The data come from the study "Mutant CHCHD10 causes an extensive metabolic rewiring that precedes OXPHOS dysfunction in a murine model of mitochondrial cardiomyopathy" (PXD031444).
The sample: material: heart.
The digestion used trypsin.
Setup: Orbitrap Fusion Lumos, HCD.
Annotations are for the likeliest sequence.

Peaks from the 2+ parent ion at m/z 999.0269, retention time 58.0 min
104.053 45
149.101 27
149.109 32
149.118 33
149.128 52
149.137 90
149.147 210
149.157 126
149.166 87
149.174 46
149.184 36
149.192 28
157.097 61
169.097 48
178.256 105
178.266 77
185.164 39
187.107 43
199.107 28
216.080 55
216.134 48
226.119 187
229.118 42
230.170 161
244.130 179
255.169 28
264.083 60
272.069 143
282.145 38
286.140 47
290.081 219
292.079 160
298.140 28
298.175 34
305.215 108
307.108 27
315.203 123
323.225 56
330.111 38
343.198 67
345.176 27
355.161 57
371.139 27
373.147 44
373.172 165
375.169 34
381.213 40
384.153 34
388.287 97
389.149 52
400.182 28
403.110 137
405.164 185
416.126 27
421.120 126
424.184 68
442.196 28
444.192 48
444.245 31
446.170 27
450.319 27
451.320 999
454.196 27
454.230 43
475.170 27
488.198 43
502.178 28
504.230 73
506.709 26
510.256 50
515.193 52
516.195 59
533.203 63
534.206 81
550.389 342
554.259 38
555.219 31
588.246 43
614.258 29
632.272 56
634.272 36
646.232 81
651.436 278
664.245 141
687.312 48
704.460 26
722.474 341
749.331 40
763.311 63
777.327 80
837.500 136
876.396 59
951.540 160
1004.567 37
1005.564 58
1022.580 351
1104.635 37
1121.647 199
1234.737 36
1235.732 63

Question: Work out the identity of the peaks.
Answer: {"451.320": "y1", "550.389": "y2", "651.436": "y3", "722.474": "y4", "837.500": "y5", "951.540": "y6", "1022.580": "y7", "1121.647": "y8", "1234.737": "y9", "187.107": "b2", "244.130": "b3", "343.198": "b4", "632.272": "b6", "763.311": "b7", "876.396": "b8", "704.460": "y4-H2O", "1004.567": "y7-H2O", "169.097": "b2-H2O", "226.119": "b3-H2O", "454.230": "b5-H2O", "614.258": "b6-H2O", "216.134": "a3", "315.203": "a4", "157.097": "int. GV", "229.118": "int. VE", "264.083": "int. C(cam)M-CO", "272.069": "int. EC(cam)-H2O", "286.140": "int. GVE", "290.081": "int. EC(cam)", "292.079": "int. C(cam)M", "371.139": "int. VEC(cam)-H2O", "373.172": "int. SGVE", "389.149": "int. VEC(cam)", "400.182": "int. VAND", "403.110": "int. EC(cam)M-H2O", "405.164": "int. C(cam)MI", "421.120": "int. EC(cam)M", "446.170": "int. GVEC(cam)", "504.230": "int. C(cam)MIV", "534.206": "int. EC(cam)MI", "104.053": "immonium M", "305.215": "cleaved tag"}

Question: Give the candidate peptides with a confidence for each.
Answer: {"VSGVEC(cam)MIVANDATVK(tmtpro)": "99%"}

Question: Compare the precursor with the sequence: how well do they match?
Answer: The calculated m/z comes out at 999.0220, for an error of +4.9 ppm.

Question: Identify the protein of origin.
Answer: Methylcrotonoyl-CoA carboxylase beta chain, mitochondrial (Mccc2, Q3ULD5), residues 126 to 141.

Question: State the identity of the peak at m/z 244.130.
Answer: m/z 244.130 is labelled b3, which refers to the first 3 residues (VSG), charge 1+.